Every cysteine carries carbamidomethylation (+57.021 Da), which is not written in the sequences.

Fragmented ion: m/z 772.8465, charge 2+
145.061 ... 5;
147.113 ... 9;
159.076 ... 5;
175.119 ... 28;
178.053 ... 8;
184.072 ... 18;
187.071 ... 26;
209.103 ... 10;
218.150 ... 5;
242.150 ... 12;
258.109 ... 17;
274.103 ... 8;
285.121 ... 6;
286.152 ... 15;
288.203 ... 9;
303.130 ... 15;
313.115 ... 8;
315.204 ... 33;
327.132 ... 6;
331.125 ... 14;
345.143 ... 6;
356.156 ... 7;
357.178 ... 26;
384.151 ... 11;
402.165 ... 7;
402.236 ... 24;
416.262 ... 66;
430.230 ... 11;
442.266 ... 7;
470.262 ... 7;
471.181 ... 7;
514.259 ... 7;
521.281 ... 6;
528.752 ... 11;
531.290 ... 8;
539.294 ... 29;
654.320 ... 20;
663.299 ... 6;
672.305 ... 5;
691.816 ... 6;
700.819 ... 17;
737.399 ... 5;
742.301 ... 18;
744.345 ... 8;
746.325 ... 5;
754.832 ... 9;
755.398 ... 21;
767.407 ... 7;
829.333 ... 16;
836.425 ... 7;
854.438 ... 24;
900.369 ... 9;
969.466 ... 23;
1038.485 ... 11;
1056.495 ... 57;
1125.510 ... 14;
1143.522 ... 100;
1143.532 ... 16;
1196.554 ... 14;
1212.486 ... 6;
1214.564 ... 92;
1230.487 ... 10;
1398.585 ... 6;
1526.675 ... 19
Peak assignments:
147.113: y1 +K
218.150: y2 +A
315.204: y3 +P
402.236: y4 +S
539.294: y5 +H
654.320: y6 +D
767.407: y7 +I
854.438: y8 +S
969.466: y9 +D
1056.495: y10 +S
528.752: y10++
1143.532: y11 +S
1214.564: y12 +A
672.305: y13++ +E
700.819: y14++ +G
145.061: b2 +GS
331.125: b4 +GE
402.165: b5 +A
1230.487: b13
1398.585: b15 +PA
521.281: y5-H2O
836.425: y8-H2O
1038.485: y10-H2O
1125.510: y11-H2O
1196.554: y12-H2O
663.299: y13-H2O++
691.816: y14-H2O++
184.072: b3-H2O
313.115: b4-H2O
384.151: b5-H2O
471.181: b6-H2O
1212.486: b13-H2O
303.130: a4
159.076: int AS
187.071: int GE
258.109: int GEA
274.103: int SGE
345.143: int SGEA
Call: GSGEASSDSIDHSPAK
Confidence: high, 99%
Formula: C61H97N19O28; Intensity explained: 58%; Bond coverage: 14 of 15; Precursor neutral mass: 1543.678 Da; Order not shown by the fragments: G1-S2

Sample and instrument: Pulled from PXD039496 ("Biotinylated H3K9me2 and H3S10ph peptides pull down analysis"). The sample originates from Mus musculus. The sample: strain: EGFP-SSC cell line; material: spermatogonial stem cell lysate; treatment: H3S10ph peptide bait; time: 48 h differentiation co-culture; extract: biotin-streptavidin peptide pull-down, on-bead digest. Proteins were subjected to digestion with trypsin. The measurements were made on Orbitrap Fusion Lumos. Peaks come from MaxQuant's processed lists, in which most multiply charged fragments are given as 1+.